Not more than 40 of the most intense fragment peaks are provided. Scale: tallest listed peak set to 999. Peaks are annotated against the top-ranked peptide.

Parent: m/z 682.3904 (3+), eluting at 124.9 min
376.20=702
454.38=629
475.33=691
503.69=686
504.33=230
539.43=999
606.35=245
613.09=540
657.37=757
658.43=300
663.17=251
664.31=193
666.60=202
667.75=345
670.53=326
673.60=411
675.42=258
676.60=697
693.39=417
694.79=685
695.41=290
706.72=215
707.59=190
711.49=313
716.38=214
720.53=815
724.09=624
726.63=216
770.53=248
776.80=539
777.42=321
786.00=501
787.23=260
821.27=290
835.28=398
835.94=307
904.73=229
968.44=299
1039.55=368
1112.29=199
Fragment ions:
ion	m/z
y1	376.20
y2	475.33
y3	606.35
y4	693.39
y6	968.44
y7	1039.55
y10 2+	694.79
b4	657.37
b5	770.53
b6 2+	454.38
b7 2+	503.69
b8 2+	539.43
b9 2+	613.09
b11 2+	720.53
b12 2+	786.00
b13 2+	835.28
y4-H2O	675.42
b11-H2O 2+	711.49
precursor-H2O 3+	676.60
b4 isotope	658.43
Possible identities:
* [TMT6plex]-QIADIHVAFQSMVK[TMT6plex] (confidence 99%)
PTMs: a TMT 6/10/11-plex tag on the N-terminus and a TMT 6/10/11-plex tag on K14 | Mass error: -2.5 ppm | Explained intensity: 64% | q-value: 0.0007 | Organism: Homo sapiens | Neutral mass: 2044.149 Da | Stretches of unproven order: Q1-D4

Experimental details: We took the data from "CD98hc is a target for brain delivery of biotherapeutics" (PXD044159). The specimen is from Homo sapiens. Protein cleavage by trypsin. MS instrument: Orbitrap Fusion | fragmentation: CID. Fragment masses are of low resolution, good to about 0.5 m/z.